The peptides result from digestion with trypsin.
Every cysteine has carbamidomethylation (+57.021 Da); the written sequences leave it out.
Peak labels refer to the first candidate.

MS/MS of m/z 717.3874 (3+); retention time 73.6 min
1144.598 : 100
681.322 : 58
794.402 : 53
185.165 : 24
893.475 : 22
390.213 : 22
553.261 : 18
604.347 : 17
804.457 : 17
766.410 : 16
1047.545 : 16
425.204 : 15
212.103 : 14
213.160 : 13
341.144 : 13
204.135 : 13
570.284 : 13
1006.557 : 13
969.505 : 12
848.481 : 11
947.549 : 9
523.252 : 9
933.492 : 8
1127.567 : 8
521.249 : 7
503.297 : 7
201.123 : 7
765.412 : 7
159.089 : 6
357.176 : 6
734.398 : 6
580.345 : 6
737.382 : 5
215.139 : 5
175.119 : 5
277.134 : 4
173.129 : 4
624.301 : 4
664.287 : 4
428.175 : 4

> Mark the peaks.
{"159.089": "immonium W", "173.129": "int. SL-CO", "185.165": "a2", "201.123": "int. SL", "204.135": "y2", "212.103": "int. PN", "213.160": "b2", "215.139": "int. LT", "341.144": "int. PNE", "390.213": "y3", "425.204": "int. PPTE", "428.175": "int. PNES", "503.297": "y4", "553.261": "int. PPTEQ", "604.347": "y5", "681.322": "int. PPTEQQ", "765.412": "b7", "804.457": "y7", "893.475": "b8", "969.505": "y17^2", "1006.557": "b9", "1047.545": "y9", "1127.567": "y10-NH3", "1144.598": "y10"}

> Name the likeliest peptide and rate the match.
VLPPTEQQLPNESLTLWGK
How sure: confident, 99%

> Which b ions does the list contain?
b2, b7, b8 and b9.

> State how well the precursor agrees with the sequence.
The mass error is -0.7 ppm, as the calculated m/z is 717.3879.